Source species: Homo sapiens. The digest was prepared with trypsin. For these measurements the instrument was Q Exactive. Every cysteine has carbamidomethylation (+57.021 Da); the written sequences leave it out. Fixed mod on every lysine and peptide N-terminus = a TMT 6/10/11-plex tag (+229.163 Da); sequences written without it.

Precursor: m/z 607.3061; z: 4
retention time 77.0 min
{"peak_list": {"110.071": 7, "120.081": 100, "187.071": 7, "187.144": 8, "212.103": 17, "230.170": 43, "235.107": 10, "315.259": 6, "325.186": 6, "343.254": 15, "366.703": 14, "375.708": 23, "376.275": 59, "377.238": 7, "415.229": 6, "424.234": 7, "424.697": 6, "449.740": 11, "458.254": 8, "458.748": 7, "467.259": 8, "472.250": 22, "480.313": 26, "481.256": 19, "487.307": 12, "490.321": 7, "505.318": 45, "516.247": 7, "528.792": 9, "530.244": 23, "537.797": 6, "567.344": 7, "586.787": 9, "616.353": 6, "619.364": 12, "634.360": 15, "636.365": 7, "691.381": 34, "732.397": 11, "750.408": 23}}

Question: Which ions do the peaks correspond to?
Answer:
376.275 y1
505.318 y2
634.360 y3
691.381 y4
343.254 b1
480.313 b2
567.344 b3
424.697 b5^2+
530.244 b7^2+
586.787 b8^2+
487.307 y2-H2O
616.353 y3-H2O
636.365 b4-H3PO4
750.408 b5-H3PO4
375.708 b5-H3PO4^2+
424.234 b6-H3PO4^2+
481.256 b7-H3PO4^2+
537.797 b8-H3PO4^2+
315.259 a1
187.071 internal GE
212.103 internal NP
325.186 internal PNL
110.071 imm(H)
120.081 imm(F)
230.170 whole tag

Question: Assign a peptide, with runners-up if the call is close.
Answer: LHSS[+79.9663]NPNLSTLDFGEEK, 90%; or LHS[+79.9663]SNPNLSTLDFGEEK, 5%
Too few site-determining ions to place the modification firmly.

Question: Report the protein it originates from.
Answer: Oxysterol-binding protein-related protein 3 (OSBPL3, Q9H4L5), residues 301 to 317.

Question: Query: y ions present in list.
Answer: y1, y2, y3 and y4.

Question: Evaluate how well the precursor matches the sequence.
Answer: Theory gives m/z 607.3056; the error is then +0.9 ppm.

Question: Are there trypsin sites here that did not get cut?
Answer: Count: 0.